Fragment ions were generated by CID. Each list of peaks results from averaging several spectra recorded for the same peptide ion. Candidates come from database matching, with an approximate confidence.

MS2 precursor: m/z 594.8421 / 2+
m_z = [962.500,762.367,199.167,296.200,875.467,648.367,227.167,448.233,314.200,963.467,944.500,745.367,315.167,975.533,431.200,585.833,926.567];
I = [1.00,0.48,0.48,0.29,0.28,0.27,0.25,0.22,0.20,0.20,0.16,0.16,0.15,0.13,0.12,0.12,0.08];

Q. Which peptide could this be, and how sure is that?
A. {"LISLNSLC(+57.02)LR": "99%"}

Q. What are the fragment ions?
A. b2 (227.167); b3-H2O (296.200); b3 (314.200); SLN internal (315.167); y3-NH3 (431.200); y3 (448.233); p-H2O²⁺ (585.833); y5 (648.367); y6-NH3 (745.367); y6 (762.367); y7 (875.467); y8-H2O (944.500); y8 (962.500)

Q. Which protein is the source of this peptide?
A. Leucine-rich repeat transmembrane neuronal protein 1 (Lrrtm1, D4A6D8), residues 232 to 241.

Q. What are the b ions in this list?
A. b2 and b3.